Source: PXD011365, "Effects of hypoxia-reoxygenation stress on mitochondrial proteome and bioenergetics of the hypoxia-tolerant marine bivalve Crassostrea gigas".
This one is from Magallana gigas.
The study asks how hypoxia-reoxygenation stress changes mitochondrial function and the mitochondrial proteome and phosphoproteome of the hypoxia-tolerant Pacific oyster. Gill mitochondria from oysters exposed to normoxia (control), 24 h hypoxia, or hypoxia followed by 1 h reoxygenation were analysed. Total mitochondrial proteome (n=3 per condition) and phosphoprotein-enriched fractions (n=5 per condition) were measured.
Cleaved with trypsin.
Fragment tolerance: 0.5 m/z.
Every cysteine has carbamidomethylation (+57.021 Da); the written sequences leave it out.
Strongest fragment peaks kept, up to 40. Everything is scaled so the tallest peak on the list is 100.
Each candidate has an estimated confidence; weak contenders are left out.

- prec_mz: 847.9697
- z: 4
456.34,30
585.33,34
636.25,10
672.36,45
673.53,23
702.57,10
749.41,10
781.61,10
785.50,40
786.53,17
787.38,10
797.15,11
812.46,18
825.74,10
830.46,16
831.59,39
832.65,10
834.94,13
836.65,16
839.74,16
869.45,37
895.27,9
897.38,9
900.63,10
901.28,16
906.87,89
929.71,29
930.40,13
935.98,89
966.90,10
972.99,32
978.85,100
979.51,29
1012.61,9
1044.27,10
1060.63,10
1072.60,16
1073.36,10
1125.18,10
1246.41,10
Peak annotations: [(456.34, "y4"), (585.33, "y5"), (672.36, "y6"), (785.50, "y7"), (1012.61, "y10"), (702.57, "b19^3"), (812.46, "b24^3"), (1246.41, "b25^2"), (831.59, "b25^3"), (906.87, "b27^3"), (978.85, "b29^3"), (1072.60, "b32^3"), (1044.27, "b19-H2O^2"), (935.98, "b28^3 or y28-H2O^3"), (673.53, "y6 isotope"), (786.53, "y7 isotope")]
Leading candidate: QDQPPPLHTKPLLGLQILDAGSGGGILSEPLAR
Chance of being right: 0.90
Alternative assignments: nothing close
PTMs: none | Chemical formula: C151H250N42O46 | Theoretical neutral mass: 3387.8514 Da | Share of listed intensity explained: 62% | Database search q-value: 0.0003